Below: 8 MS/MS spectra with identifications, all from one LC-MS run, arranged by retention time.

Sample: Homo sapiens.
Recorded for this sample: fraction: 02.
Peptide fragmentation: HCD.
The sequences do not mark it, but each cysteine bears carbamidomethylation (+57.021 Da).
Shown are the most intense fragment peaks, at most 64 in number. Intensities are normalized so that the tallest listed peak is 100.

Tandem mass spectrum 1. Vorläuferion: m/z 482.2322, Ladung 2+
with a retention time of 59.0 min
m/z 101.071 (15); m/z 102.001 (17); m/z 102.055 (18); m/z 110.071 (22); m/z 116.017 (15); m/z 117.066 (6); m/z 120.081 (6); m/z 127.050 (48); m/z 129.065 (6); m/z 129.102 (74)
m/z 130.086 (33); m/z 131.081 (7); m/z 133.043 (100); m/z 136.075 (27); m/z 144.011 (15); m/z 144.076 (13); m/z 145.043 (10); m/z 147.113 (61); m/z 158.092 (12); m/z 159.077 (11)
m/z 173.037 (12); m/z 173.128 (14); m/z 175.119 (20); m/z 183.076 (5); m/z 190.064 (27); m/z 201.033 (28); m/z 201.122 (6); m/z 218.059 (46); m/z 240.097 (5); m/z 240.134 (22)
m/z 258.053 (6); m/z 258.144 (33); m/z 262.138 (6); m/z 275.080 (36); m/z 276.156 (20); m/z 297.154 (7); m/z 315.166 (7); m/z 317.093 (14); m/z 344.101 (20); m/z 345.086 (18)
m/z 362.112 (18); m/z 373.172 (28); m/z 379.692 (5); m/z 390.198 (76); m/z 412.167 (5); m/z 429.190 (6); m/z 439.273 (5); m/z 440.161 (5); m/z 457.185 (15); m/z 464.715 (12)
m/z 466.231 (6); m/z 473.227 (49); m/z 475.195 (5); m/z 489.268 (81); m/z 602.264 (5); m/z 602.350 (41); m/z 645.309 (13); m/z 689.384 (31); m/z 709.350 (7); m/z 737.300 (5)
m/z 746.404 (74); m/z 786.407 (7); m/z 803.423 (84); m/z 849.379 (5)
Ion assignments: y1 = 147.113, y2 = 276.156, y3 = 390.198, y4 = 489.268, y5 = 602.350, y6 = 689.384, y7 = 746.404, y8 = 803.423, b2 = 218.059, b3 = 275.080, b4 = 362.112, b5 = 475.195, y1-18 = 129.102, y1-17 = 130.086, y2-18 = 258.144, y3-17 = 373.172, y8-17 = 786.407, b4-18 = 344.101, b5-18 = 457.185, a1 = 133.043, a2 = 190.064, prec-18^2 = 473.227, int SI-28 = 173.128, int SI = 201.122, int GGSI = 315.166, immonium E = 102.055
Plausible peptides:
  CGGSIVNEK (confidence 0.99)
Theoretical neutral mass: 962.4491 Da
Bonds covered: 8 of 8
Order not fixed by the main ion series: none

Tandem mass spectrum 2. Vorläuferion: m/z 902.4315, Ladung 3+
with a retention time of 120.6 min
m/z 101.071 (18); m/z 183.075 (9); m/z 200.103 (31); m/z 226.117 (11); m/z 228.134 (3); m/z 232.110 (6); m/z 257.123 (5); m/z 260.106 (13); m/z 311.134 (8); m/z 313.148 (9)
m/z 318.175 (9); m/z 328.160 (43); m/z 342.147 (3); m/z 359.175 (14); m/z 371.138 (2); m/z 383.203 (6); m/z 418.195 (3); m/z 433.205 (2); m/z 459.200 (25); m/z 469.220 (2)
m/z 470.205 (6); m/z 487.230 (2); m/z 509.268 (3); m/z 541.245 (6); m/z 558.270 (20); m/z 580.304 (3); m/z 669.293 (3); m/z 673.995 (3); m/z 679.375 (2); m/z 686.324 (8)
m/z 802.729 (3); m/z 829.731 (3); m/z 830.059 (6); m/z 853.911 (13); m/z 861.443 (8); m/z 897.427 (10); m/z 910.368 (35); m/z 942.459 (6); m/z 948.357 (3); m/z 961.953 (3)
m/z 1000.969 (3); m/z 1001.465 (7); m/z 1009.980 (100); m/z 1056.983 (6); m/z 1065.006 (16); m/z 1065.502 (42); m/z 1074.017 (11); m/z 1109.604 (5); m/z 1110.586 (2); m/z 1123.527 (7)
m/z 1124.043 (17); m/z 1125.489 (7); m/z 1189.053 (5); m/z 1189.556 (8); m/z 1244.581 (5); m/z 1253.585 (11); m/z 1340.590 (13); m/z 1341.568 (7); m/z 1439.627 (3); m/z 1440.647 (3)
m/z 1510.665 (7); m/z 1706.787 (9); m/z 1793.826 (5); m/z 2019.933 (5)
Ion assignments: y3 = 318.175, y4 = 433.205, y8 = 910.368, y10 = 1125.489, y12 = 1340.590, y14 = 1510.665, y16 = 1706.787, y16^2 = 853.911, y17 = 1793.826, y17^2 = 897.427, y19^2 = 1009.980, y20^2 = 1074.017, y21^2 = 1123.527, y22^2 = 1189.053, b2 = 200.103, b3 = 328.160, b4 = 459.200, b5 = 558.270, b6 = 686.324, y19-18^2 = 1000.969, y19-17^2 = 1001.465, y20-18^2 = 1065.006, y20-17^2 = 1065.502, y23-17^2 = 1244.581, b2-17 = 183.075, b3-17 = 311.134, b5-17 = 541.245, b6-17 = 669.293, int QP = 226.117, int VQ = 228.134, int QM-28 = 232.110, int QQ = 257.123, int QM = 260.106, int PQS = 313.148, int QMV = 359.175, int QQMV = 487.230, int PQSPV = 509.268, int PQSPVA = 580.304, immonium Q = 101.071, y22^2 iso1 = 1189.556
Plausible peptides:
  AQQMVQPQSPVAVSQSKPGCYDNGK as its M+1 isotope (confidence 0.90)
Theoretical neutral mass: 2703.2745 Da
Bonds covered: 13 of 24
Order not fixed by the main ion series: A1-Q2, P7-Q8, P10-V11, A12-V13, S14-Q15, S16-K17, P18-Y21, N23-K25

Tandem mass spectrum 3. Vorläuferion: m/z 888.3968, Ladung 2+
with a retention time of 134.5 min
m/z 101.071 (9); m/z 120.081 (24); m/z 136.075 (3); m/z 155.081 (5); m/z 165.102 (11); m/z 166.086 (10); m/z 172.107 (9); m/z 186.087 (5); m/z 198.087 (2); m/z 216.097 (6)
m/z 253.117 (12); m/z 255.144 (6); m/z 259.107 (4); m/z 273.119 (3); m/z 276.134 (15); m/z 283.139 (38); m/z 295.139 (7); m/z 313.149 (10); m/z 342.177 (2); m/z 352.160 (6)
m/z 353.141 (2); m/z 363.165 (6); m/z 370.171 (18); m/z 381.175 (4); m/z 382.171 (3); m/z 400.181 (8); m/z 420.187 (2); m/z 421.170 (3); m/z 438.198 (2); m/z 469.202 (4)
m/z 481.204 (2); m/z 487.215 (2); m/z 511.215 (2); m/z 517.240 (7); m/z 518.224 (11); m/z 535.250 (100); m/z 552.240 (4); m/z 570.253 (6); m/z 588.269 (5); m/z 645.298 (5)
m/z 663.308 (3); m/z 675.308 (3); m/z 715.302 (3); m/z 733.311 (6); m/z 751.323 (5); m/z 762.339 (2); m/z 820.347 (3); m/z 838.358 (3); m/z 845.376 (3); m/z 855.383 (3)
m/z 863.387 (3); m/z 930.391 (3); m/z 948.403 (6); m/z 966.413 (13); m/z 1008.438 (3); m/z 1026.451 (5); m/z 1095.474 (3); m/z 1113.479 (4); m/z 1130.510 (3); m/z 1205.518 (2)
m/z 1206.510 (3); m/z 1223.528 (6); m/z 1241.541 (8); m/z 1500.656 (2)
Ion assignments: y1 = 166.086, y2 = 253.117, y3 = 381.175, y4 = 438.198, y5 = 535.250, y6 = 663.308, y14 = 1500.656, b2 = 276.134, b6 = 675.308, b7 = 762.339, b8 = 863.387, b9 = 1026.451, b10 = 1113.479, b11 = 1241.541, y3-18 = 363.165, y4-18 = 420.187, y4-17 = 421.170, y5-18 = 517.240, y5-17 = 518.224, y6-18 = 645.298, y7-17 = 733.311, b2-17 = 259.107, b8-18 = 845.376, b9-18 = 1008.438, b10-18 = 1095.474, b11-18 = 1223.528, int PG = 155.081, int GQ = 186.087, int SQ-18 = 198.087, int SQ = 216.097, int GQS = 273.119, int QPG = 283.139, int QPS-18 = 295.139, int QPS = 313.149, int SQPG = 370.171, int PSQS = 400.181, int PSQSS = 487.215, immonium Q = 101.071, immonium F = 120.081, immonium Y = 136.075
Plausible peptides:
  FQPSQSSTYSQPGQSF (confidence 0.99)
Theoretical neutral mass: 1774.7798 Da
Bonds covered: 11 of 15
Order not fixed by the main ion series: F1-Q2, P3-S6

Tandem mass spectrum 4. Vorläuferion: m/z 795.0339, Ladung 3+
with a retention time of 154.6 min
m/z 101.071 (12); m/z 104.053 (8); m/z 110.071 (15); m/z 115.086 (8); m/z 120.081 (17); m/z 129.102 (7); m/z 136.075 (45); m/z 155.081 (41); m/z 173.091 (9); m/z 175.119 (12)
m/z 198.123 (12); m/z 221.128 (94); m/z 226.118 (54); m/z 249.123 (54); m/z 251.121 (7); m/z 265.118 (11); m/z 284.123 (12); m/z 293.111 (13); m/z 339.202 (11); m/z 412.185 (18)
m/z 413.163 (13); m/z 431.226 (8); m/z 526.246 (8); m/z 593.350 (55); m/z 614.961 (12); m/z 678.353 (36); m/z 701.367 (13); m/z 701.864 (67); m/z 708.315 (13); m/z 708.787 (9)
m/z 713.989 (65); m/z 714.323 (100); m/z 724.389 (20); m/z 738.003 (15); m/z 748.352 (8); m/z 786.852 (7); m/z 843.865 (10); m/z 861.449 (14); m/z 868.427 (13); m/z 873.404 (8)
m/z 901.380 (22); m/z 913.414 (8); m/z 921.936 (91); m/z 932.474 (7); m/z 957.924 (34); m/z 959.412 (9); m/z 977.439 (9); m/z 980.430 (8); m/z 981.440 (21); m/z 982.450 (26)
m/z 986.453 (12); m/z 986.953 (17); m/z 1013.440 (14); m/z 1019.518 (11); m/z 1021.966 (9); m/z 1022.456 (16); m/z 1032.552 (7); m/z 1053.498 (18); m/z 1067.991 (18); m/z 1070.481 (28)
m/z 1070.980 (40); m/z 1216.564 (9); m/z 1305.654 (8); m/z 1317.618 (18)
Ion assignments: y1 = 175.119, y5 = 593.350, y6 = 724.389, y7 = 861.449, y7^2 = 431.226, y8 = 932.474, y9 = 1019.518, y14^2 = 843.865, y15^2 = 901.380, y16^2 = 957.924, y18^3 = 713.989, b2 = 173.091, y17-17^2 = 1013.440, b2-18 = 155.081, b3-18 = 226.118, int PQL = 339.202, immonium Q = 101.071, immonium M = 104.053, immonium H = 110.071, immonium Y = 136.075, y18^3 iso1 = 714.323
Plausible peptides:
  ATAPQLDDEEMYSAHMPAHLR (confidence 0.99)
Theoretical neutral mass: 2382.0733 Da
Bonds covered: 11 of 20
Order not fixed by the main ion series: A1-T2, P4-Q5, D8-Y12, P17-L20

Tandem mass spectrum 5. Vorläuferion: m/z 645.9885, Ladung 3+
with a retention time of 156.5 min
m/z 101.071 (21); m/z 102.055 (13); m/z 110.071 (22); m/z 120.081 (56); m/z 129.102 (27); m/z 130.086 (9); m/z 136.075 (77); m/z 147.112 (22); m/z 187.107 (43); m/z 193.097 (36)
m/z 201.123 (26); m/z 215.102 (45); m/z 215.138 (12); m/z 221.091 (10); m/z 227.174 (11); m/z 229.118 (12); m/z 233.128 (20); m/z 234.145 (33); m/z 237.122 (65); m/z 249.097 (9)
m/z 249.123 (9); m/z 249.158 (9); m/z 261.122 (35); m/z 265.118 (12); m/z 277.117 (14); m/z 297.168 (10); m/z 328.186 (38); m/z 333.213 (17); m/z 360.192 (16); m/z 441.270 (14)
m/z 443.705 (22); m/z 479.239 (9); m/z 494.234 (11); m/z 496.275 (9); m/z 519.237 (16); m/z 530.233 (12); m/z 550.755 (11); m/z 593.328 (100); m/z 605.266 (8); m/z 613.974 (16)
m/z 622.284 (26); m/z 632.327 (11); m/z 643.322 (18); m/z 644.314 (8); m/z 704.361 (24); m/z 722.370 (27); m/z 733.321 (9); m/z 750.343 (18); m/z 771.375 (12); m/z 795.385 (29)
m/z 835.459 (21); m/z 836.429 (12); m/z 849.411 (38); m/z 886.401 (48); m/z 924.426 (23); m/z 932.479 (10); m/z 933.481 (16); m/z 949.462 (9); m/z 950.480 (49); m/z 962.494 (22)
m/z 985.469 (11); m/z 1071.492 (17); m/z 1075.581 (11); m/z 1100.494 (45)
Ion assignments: y1 = 147.112, y2 = 234.145, y3 = 333.213, y4 = 496.275, y5 = 593.328, y5^2 = 297.168, y6 = 722.370, y7 = 835.459, y8 = 950.480, b2 = 265.118, b4 = 530.233, b5 = 643.322, b6 = 771.375, b7 = 886.401, b7^2 = 443.705, b8 = 985.469, b9 = 1100.494, b9^2 = 550.755, y1-18 = 129.102, y1-17 = 130.086, y6-18 = 704.361, y8-18 = 932.479, a2 = 237.122, int VS = 187.107, int DI-28 = 201.123, int DV = 215.102, int DI = 229.118, int PY-28 = 233.128, int PY = 261.122, int VDI = 328.186, int PYV = 360.192, int HLQD = 494.234, immonium Q = 101.071, immonium E = 102.055, immonium H = 110.071, immonium Y = 136.075, y8-18 iso1 = 933.481
Plausible peptides:
  TYQHLQDVDIEPYVSK as its M+1 isotope (confidence 0.90)
Theoretical neutral mass: 1933.9422 Da
Bonds covered: 13 of 15
Order not fixed by the main ion series: T1-Y2, Q3-H4

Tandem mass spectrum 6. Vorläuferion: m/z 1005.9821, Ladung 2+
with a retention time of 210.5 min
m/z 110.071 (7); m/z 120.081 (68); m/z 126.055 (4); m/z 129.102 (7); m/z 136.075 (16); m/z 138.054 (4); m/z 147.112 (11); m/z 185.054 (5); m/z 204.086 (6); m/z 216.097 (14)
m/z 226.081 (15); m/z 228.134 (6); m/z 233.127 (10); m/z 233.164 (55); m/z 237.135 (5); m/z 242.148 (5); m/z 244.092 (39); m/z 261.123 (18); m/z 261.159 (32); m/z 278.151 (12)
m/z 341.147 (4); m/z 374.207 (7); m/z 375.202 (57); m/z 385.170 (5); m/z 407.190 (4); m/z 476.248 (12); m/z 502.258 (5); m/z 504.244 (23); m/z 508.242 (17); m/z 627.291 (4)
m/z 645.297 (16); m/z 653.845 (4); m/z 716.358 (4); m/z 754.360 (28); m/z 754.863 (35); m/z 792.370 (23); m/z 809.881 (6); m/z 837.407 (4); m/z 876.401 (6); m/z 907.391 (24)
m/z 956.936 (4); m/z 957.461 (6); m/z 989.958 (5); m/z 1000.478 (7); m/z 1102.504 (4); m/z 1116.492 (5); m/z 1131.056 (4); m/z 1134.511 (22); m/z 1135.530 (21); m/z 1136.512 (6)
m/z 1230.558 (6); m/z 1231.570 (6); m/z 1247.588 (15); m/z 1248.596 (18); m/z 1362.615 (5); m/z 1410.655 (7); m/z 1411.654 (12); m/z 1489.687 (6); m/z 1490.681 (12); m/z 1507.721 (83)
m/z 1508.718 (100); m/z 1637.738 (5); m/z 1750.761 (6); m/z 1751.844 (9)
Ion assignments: y1 = 147.112, y2 = 278.151, y3 = 407.190, y4 = 508.242, y5 = 645.297, y6 = 792.370, y7 = 907.391, y9 = 1134.511, y10 = 1247.588, y11 = 1410.655, y12 = 1507.721, y12^2 = 754.360, b2 = 261.159, b3 = 375.202, b4 = 504.244, y1-18 = 129.102, y2-17 = 261.123, y5-18 = 627.291, y9-18 = 1116.492, y10-17 = 1230.558, y12-18 = 1489.687, y12-17 = 1490.681, y13-18^2 = 809.881, a2 = 233.164, a4 = 476.248, int NE-28 = 216.097, int NE-18 = 226.081, int LN = 228.134, int LQ = 242.148, int NE = 244.092, int PYL = 374.207, int PYLQVD = 716.358, immonium H = 110.071, immonium F = 120.081, immonium Y = 136.075, y12^2 iso1 = 754.863, y10-17 iso1 = 1231.570, y10 iso1 = 1248.596, y11 iso1 = 1411.654, y12 iso1 = 1508.718
Plausible peptides:
  FLNEPYLQVDFHTEMK (confidence 0.99)
Theoretical neutral mass: 2009.9557 Da
Bonds covered: 13 of 15
Order not fixed by the main ion series: F1-L2, Q8-V9

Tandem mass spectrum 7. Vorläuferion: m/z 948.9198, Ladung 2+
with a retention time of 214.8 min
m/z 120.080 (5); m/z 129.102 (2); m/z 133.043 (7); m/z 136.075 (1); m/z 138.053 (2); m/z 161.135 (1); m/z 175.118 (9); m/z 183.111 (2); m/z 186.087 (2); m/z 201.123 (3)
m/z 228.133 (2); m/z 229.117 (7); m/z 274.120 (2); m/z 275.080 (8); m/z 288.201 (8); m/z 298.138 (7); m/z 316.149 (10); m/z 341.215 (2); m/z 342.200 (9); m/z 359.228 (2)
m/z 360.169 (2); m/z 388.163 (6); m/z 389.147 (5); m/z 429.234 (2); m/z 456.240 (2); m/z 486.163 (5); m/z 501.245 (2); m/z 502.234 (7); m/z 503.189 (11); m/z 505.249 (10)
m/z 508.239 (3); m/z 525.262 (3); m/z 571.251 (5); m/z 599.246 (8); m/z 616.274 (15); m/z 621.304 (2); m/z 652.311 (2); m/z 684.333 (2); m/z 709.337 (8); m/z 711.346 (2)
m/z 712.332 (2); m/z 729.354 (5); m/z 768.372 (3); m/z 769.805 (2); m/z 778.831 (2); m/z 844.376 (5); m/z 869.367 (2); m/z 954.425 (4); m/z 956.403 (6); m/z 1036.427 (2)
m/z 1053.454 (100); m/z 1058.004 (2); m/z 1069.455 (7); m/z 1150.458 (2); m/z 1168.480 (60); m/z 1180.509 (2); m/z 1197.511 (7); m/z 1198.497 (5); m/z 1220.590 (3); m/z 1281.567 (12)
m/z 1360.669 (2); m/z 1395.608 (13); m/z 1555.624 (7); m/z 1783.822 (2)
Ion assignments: y1 = 175.118, y4 = 505.249, y5 = 652.311, y6 = 709.337, y7 = 869.367, y8 = 956.403, y9 = 1053.454, y10 = 1168.480, y11 = 1281.567, y12 = 1395.608, y13 = 1555.624, b2 = 229.117, b3 = 342.200, b4 = 502.234, b5 = 616.274, b6 = 729.354, b7 = 844.376, y9-17 = 1036.427, y10-18 = 1150.458, y13-17^2 = 769.805, b5-17 = 599.246, b6-18 = 711.346, b6-17 = 712.332, a2 = 201.123, int NI = 228.133, int IC = 274.120, int CN = 275.080, int ICN = 388.163, int DIC = 389.147, int ICNI = 501.245, int DICN = 503.189, immonium F = 120.080, immonium C(cam) = 133.043
Plausible peptides:
  LDICNIDPSCGFGSWR (confidence 0.99)
Theoretical neutral mass: 1895.8295 Da
Bonds covered: 12 of 15
Order not fixed by the main ion series: L1-D2, G13-W15

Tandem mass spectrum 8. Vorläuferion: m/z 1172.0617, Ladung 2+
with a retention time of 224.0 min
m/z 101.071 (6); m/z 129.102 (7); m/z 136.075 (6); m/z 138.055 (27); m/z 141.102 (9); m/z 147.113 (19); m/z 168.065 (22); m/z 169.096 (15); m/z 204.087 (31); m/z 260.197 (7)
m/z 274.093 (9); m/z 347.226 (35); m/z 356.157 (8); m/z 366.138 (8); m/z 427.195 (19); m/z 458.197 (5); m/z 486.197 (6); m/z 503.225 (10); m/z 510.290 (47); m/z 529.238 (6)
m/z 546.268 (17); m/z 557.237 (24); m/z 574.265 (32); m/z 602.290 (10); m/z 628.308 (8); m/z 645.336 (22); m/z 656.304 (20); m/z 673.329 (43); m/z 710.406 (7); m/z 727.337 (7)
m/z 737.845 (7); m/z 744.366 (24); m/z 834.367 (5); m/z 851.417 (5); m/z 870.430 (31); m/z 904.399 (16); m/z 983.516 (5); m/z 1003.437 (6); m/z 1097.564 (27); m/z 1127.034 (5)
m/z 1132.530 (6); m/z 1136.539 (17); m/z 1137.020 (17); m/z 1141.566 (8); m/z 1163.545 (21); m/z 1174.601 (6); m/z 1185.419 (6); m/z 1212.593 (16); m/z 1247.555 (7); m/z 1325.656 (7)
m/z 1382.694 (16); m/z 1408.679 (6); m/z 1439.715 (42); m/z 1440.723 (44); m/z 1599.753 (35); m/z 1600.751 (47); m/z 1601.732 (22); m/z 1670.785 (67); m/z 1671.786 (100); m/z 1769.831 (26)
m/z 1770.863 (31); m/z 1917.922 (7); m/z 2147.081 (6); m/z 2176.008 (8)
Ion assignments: y1 = 147.113, y2 = 260.197, y3 = 347.226, y4 = 510.290, y6 = 710.406, y7 = 870.430, y8 = 983.516, y9 = 1097.564, y10 = 1212.593, y12 = 1382.694, y13 = 1439.715, y14 = 1599.753, y15 = 1670.785, y21^2 = 1136.539, b2 = 169.096, b5 = 427.195, b6 = 574.265, b7 = 673.329, b8 = 744.366, b9 = 904.399, y1-18 = 129.102, b6-17 = 557.237, b7-17 = 656.304, b8-17 = 727.337, a2 = 141.102, a6 = 546.268, a7 = 645.336, prec-17^2 = 1163.545, int PSGN = 356.157, int PSGNF = 503.225, int PSGNFV = 602.290, immonium Y = 136.075, y13 iso1 = 1440.723, y14 iso1 = 1600.751, y15 iso1 = 1671.786
Plausible peptides:
  APSGNFVACGGLDNICSIYSLK (confidence 0.99)
Theoretical neutral mass: 2342.1035 Da
Bonds covered: 17 of 21
Order not fixed by the main ion series: S3-N5, G11-L12, S17-I18